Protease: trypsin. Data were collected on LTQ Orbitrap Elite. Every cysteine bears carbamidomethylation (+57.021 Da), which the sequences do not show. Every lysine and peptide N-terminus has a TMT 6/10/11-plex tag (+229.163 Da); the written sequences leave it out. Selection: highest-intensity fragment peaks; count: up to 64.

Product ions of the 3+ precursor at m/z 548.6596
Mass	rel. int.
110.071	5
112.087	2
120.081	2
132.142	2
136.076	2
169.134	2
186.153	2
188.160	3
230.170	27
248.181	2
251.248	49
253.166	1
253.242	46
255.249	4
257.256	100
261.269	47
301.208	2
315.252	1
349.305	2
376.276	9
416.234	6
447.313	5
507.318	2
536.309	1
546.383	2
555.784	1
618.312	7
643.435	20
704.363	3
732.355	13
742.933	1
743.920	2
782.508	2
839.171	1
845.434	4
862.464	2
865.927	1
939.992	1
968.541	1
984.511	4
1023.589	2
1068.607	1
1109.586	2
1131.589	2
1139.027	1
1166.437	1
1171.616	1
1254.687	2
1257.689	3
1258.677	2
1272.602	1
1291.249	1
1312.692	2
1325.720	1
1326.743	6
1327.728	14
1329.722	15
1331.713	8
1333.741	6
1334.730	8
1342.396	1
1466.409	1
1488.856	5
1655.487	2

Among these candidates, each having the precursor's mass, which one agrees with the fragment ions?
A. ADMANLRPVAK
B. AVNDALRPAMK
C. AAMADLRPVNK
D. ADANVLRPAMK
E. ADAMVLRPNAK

Option A.

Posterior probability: 99%
Fragment matches:
y1	376.276
y2	447.313
y3	546.383
y4	643.435
b1	301.208
b2	416.234
b4	618.312
b5	732.355
b6	845.434
y5-NH3	782.508
y10-NH3	1326.743
b7-NH3	984.511
a5	704.363
Imm-R-NH3	112.087
cleaved tag	230.170